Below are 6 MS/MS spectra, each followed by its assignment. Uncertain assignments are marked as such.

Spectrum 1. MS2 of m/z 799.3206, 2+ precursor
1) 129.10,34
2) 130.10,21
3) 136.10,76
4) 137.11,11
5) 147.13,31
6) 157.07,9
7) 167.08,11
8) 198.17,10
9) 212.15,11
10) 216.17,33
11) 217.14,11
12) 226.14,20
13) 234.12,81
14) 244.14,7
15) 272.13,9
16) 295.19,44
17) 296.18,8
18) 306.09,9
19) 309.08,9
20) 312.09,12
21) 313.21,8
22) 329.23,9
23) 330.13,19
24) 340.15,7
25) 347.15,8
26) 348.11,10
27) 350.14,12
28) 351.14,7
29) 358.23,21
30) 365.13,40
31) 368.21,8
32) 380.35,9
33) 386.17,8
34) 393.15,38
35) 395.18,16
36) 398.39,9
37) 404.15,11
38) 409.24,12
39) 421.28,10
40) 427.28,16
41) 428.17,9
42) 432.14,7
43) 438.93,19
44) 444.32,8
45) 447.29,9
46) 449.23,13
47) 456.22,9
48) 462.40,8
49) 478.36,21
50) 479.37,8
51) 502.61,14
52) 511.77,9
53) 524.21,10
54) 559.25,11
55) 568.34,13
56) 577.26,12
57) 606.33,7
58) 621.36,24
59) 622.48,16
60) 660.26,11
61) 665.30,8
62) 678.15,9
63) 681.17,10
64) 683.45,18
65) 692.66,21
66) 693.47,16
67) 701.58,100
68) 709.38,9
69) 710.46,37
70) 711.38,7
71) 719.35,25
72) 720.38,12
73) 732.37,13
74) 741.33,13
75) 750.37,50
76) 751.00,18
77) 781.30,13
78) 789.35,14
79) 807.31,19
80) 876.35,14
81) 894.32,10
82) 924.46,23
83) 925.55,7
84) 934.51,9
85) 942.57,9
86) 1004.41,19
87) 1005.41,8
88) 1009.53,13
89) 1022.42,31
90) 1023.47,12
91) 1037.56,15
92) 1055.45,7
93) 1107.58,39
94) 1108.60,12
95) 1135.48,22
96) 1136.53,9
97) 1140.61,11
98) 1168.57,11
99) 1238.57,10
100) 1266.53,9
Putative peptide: S(+79.97)RS(+79.97)PSTESQLMSK (0.60) or SRS(+79.97)PS(+79.97)TESQLMSK (0.20) or SRS(+79.97)PST(+79.97)ESQLMSK (0.10)
The site of the modification is ambiguous.
Peaks accounted for (best match):
m/z 129.10: y(1)-H2O
m/z 147.13: y(1)
m/z 216.17: y(2)-H2O
m/z 226.14: b(2)-H3PO4
m/z 234.12: y(2)
m/z 306.09: b(2)-H2O
m/z 365.13: y(3)
m/z 393.15: b(3)-H3PO4
m/z 462.40: y(8)(2+)
m/z 478.36: y(4)
m/z 479.37: y(4) iso1
m/z 577.26: b(5)-H3PO4
m/z 606.33: y(5)
m/z 750.37: precursor-H3PO4(2+)
m/z 807.31: b(7)-H3PO4
m/z 894.32: b(8)-H3PO4
m/z 1022.42: b(9)-H3PO4
m/z 1023.47: b(9)-H3PO4 iso1
m/z 1107.58: y(10)
m/z 1108.60: y(10) iso1
m/z 1135.48: b(10)-H3PO4
m/z 1136.53: b(10)-H3PO4 iso1
m/z 1266.53: b(11)-H3PO4

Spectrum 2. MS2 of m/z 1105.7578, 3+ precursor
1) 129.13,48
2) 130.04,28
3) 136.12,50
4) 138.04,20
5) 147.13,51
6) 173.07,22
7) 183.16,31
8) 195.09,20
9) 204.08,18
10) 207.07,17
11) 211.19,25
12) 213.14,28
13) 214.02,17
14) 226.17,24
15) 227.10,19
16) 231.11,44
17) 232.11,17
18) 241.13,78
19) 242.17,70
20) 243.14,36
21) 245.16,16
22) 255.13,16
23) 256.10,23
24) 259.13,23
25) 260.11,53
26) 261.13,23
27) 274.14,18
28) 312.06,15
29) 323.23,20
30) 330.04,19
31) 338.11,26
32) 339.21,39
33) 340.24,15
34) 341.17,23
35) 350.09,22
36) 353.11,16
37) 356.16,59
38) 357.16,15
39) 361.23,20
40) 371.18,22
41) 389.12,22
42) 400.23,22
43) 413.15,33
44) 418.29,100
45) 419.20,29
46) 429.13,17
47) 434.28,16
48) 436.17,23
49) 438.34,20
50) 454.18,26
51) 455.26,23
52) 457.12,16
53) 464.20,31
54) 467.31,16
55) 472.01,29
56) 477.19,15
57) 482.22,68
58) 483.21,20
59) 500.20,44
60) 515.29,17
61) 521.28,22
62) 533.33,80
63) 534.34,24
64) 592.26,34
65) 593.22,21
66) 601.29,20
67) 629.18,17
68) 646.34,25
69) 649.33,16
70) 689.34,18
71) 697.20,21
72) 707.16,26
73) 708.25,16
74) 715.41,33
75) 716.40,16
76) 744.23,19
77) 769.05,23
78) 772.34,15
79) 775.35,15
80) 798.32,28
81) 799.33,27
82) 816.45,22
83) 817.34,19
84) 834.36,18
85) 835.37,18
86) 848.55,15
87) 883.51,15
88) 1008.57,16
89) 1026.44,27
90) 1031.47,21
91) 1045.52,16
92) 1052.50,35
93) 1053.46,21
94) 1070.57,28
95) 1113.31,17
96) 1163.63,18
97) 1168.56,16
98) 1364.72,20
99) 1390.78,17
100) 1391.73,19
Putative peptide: no peptide assigned

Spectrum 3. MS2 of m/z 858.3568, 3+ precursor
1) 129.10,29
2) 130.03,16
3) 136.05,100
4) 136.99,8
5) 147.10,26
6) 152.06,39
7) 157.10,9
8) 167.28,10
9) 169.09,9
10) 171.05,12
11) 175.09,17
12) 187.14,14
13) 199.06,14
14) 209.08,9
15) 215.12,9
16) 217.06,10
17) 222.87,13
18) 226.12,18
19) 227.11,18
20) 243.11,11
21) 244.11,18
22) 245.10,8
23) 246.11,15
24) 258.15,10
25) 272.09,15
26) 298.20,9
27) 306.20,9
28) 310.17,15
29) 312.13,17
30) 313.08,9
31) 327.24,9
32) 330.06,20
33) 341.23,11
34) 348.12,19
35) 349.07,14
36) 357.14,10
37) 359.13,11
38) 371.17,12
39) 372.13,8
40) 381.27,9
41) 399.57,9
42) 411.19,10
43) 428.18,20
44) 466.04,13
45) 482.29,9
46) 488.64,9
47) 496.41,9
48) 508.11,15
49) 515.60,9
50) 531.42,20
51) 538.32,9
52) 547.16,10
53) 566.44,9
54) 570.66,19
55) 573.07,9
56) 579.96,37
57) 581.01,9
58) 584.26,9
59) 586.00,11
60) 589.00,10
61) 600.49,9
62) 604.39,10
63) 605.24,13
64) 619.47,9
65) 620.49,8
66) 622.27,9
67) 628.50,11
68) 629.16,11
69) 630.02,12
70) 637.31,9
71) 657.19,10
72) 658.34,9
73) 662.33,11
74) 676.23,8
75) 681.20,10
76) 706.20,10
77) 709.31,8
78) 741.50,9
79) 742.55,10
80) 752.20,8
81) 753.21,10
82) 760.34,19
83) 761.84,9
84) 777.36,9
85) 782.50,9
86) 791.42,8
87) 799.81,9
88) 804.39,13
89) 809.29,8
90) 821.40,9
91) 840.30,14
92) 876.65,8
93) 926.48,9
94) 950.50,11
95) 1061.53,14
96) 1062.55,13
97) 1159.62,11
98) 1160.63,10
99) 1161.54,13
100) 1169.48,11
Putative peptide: none found

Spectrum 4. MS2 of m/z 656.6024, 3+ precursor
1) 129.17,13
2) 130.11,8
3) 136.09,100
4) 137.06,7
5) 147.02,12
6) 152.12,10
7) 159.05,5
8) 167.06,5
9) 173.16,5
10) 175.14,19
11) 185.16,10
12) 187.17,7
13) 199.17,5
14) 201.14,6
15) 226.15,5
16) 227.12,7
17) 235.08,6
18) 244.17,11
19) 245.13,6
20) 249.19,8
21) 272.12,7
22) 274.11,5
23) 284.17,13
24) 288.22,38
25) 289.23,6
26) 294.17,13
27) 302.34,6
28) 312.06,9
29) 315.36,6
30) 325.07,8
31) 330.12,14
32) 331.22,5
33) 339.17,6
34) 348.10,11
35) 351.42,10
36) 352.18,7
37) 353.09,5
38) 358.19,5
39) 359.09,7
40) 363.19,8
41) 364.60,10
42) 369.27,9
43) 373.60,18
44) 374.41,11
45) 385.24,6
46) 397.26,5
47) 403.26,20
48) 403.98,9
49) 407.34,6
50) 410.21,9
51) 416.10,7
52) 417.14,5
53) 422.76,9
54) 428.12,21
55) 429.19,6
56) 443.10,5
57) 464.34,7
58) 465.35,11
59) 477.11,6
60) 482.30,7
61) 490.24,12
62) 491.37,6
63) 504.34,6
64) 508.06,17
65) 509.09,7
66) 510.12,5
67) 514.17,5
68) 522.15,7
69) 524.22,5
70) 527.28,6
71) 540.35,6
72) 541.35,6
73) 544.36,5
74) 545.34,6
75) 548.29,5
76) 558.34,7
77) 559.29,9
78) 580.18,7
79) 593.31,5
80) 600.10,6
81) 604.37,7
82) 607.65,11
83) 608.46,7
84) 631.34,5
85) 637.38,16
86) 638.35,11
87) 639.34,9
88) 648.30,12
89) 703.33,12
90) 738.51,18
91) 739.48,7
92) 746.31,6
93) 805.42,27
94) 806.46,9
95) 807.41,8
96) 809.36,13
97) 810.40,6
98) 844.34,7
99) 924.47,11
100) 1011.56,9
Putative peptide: RHS(+79.97)TS(+79.97)DLSDATFSDIR (0.45) or RHS(+79.97)T(+79.97)SDLSDATFSDIR (0.35) or RHST(+79.97)S(+79.97)DLSDATFSDIR (0.15)
The site of the modification is ambiguous.
Peaks accounted for (best match):
m/z 129.17: a(1)
m/z 175.14: y(1)
m/z 288.22: y(2)
m/z 294.17: b(2)
m/z 363.19: b(3)-H3PO4
m/z 373.60: b(6)-H3PO4(2+)
m/z 385.24: y(3)-H2O
m/z 403.26: y(3)
m/z 422.76: b(6)(2+)
m/z 464.34: b(4)-H3PO4
m/z 490.24: y(4)
m/z 580.18: b(9)(2+)
m/z 631.34: b(5)-H3PO4
m/z 637.38: y(5)
m/z 738.51: y(6)
m/z 739.48: y(6) iso1
m/z 746.31: b(6)-H3PO4
m/z 809.36: y(7)
m/z 810.40: y(7) iso1
m/z 844.34: b(6)
m/z 924.47: y(8)
m/z 1011.56: y(9)

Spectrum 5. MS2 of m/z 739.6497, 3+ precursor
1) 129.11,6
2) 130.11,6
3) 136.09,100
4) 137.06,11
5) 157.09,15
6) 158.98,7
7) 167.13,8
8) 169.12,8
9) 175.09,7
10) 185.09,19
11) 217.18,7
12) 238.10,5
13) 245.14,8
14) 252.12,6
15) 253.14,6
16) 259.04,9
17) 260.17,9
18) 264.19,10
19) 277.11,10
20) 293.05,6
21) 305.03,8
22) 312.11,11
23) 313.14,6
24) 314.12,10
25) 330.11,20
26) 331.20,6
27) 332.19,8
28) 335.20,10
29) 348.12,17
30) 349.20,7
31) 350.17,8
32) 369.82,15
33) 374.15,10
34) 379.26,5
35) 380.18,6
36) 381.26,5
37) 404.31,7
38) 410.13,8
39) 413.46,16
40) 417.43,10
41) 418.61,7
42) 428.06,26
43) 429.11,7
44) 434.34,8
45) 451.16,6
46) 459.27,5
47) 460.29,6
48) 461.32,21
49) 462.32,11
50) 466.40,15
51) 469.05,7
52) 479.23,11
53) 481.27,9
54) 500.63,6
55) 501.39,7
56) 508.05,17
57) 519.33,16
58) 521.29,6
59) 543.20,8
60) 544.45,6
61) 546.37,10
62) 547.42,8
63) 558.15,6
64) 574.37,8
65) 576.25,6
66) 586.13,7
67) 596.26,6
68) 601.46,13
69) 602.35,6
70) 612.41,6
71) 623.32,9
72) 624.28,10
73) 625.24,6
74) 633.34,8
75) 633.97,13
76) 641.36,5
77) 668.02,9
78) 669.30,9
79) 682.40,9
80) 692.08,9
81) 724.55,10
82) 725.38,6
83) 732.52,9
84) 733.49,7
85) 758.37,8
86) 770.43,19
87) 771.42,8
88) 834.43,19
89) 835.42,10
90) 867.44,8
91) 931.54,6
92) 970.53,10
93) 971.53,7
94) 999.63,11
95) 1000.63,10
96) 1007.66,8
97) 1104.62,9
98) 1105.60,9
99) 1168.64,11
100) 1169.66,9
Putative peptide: SPFEIIS(+79.97)PPAS(+79.97)PPEM(+15.99)TGQR (0.98)
Peaks accounted for:
m/z 157.09: a(2) or y(1)-H2O
m/z 167.13: b(2)-H2O
m/z 175.09: y(1)
m/z 185.09: b(2)
m/z 314.12: b(3)-H2O
m/z 332.19: b(3)
m/z 461.32: y(4) or b(4)
m/z 466.40: y(8)(2+)
m/z 546.37: a(5)
m/z 574.37: b(5)
m/z 633.34: y(12)-H3PO4(2+)
m/z 633.97: y(11)(2+)
m/z 682.40: y(12)(2+)
m/z 692.08: b(13)-H3PO4(2+)
m/z 834.43: y(7)
m/z 835.42: y(7) iso1
m/z 931.54: y(8)
m/z 1168.64: y(11)-H3PO4

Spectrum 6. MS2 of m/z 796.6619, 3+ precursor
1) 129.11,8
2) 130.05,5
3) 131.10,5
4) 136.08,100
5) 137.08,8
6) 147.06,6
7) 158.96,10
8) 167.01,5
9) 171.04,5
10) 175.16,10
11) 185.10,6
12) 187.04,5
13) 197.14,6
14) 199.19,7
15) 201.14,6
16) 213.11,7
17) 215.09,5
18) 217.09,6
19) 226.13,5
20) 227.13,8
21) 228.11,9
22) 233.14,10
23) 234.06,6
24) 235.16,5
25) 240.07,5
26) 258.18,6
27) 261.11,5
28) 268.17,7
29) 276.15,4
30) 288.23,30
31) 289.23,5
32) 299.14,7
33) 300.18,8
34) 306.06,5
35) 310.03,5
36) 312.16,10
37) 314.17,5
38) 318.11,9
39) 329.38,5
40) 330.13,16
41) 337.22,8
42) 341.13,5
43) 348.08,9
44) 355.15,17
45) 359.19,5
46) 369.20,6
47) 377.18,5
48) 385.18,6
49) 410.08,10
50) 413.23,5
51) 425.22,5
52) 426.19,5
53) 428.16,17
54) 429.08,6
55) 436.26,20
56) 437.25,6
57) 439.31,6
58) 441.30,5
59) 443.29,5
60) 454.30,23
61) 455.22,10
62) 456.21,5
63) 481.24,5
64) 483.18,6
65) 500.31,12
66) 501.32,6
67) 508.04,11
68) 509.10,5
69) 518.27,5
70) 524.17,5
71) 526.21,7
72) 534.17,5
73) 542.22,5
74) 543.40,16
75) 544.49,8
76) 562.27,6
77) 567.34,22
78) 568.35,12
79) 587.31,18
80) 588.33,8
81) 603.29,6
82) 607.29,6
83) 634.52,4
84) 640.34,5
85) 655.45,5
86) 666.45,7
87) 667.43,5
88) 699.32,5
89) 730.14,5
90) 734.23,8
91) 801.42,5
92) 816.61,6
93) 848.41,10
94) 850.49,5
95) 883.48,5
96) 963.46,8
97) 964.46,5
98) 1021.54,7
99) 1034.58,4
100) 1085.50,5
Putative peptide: SASAISSDSIS(+79.97)TS(+79.97)ADNFSPDLR (0.10) or SASAISSDS(+79.97)IS(+79.97)TSADNFSPDLR (0.10) or SAS(+79.97)AIS(+79.97)SDSISTSADNFSPDLR (0.10) or SASAISS(+79.97)DSIS(+79.97)TSADNFSPDLR (0.10)
The site of the modification is ambiguous.
Peaks accounted for (best match):
m/z 131.10: a(2)
m/z 158.96: b(2) or b(4)(2+)
m/z 175.16: y(1)
m/z 228.11: b(3)-H2O
m/z 288.23: y(2)
m/z 299.14: b(4)-H2O
m/z 500.31: y(4)
m/z 587.31: y(5)
m/z 588.33: y(5) iso1
m/z 848.41: y(7)
m/z 963.46: y(8)
m/z 964.46: y(8) iso1
m/z 1034.58: y(9)

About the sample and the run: The sample was obtained from Mus musculus. Measurements were performed with Orbitrap Fusion Lumos as the instrument. Fragments were measured at unit resolution, so match them within 0.5 m/z.